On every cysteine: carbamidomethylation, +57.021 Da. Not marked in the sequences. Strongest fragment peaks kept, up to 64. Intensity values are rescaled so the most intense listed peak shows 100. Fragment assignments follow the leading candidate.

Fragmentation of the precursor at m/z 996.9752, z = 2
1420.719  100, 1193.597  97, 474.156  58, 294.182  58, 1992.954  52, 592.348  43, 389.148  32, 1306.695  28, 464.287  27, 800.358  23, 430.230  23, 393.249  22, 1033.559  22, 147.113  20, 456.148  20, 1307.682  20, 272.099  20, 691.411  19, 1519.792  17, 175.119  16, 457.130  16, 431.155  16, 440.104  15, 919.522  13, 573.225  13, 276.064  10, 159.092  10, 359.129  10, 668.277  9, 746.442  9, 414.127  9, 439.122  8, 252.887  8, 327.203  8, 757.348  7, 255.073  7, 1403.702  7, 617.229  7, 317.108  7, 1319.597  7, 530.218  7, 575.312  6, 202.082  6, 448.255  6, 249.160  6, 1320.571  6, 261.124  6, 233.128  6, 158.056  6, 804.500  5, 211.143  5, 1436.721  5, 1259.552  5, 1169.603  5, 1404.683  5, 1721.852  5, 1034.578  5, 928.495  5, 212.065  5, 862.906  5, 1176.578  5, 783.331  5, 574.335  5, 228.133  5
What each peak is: 147.113 is y1; 294.182 is y2; 393.249 is y3; 464.287 is y4; 592.348 is y5; 691.411 is y6; 804.500 is y7; 919.522 is y8; 1033.559 is y9; 1193.597 is y10; 1306.695 is y11; 1420.719 is y12; 1519.792 is y13; 1721.852 is y15; 158.056 is b1; 272.099 is b2; 359.129 is b3; 474.156 is b4; 573.225 is b5; 800.358 is b7; 575.312 is y5-NH3; 1176.578 is y10-NH3; 1403.702 is y12-NH3; 255.073 is b2-NH3; 456.148 is b4-H2O; 457.130 is b4-NH3; 783.331 is b7-NH3; 1992.954 is parent; 202.082 is int NS; 228.133 is int NL; 317.108 is int NSD; 327.203 is int VNL
Top hit: (+43.01)-NNSDVNLCNDLVQAVFK
Confidence: 85%
Close rivals: another sequence or form (15%)
Elemental formula: C83H133N25O30S
Precursor mass error: -0.6 ppm
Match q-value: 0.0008
Protein's organism: Nematostella vectensis
Neutral mass: 1991.936 Da

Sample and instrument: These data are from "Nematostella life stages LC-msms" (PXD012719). Sample: Nematostella vectensis. Digestion was done with trypsin. The mass spectrometer was Q Exactive. Fragment m/z values are singly charged equivalents where a charge could be assigned, and as recorded otherwise.